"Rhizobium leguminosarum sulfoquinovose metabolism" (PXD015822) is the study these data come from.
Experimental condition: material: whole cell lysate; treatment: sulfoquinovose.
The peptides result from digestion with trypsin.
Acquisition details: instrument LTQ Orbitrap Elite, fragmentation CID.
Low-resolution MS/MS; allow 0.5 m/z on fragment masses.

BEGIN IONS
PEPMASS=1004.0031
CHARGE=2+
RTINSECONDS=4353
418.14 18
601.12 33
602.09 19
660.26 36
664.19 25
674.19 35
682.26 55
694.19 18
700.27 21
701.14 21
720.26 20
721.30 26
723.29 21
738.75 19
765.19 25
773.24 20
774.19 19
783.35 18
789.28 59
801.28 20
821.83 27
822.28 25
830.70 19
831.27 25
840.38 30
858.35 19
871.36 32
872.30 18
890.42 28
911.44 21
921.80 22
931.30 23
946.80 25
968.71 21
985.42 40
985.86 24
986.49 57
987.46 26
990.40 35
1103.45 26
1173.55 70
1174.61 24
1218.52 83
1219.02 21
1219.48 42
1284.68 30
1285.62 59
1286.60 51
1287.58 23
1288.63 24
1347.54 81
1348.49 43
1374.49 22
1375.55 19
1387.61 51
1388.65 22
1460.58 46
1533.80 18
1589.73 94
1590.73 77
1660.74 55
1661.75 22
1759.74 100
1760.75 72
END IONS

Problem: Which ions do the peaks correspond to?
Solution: 418.14 -> y4, 660.26 -> y6, 674.19 -> b13++, 694.19 -> y12++, 701.14 -> b8-H2O, 789.28 -> y7, 911.44 -> y16++, 946.80 -> y17++, 990.40 -> b10, 1103.45 -> b11, 1173.55 -> y10, 1174.61 -> y10 isotope, 1218.52 -> b12, 1288.63 -> y11, 1347.54 -> b13, 1348.49 -> b13 isotope, 1387.61 -> y12, 1388.65 -> y12 isotope, 1460.58 -> b14, 1589.73 -> b15, 1590.73 -> b15 isotope, 1660.74 -> b16, 1661.75 -> b16 isotope, 1759.74 -> b17, 1760.75 -> b17 isotope

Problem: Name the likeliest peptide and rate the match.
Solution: GGAATFDVDRIDEIEAVTK (almost certain, 99%)

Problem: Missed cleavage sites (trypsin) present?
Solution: Missed after R10; count 1.

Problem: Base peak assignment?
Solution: Assignment for m/z 1759.74: b17, i.e. the first 17 residues (GGAATFDVDRIDEIEAV), charge 1+.

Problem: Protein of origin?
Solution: Adenylosuccinate lyase (A4A59_30580, A0A154IB95, Rhizobium leguminosarum), residues 52 to 70 (shared; other genes: 11).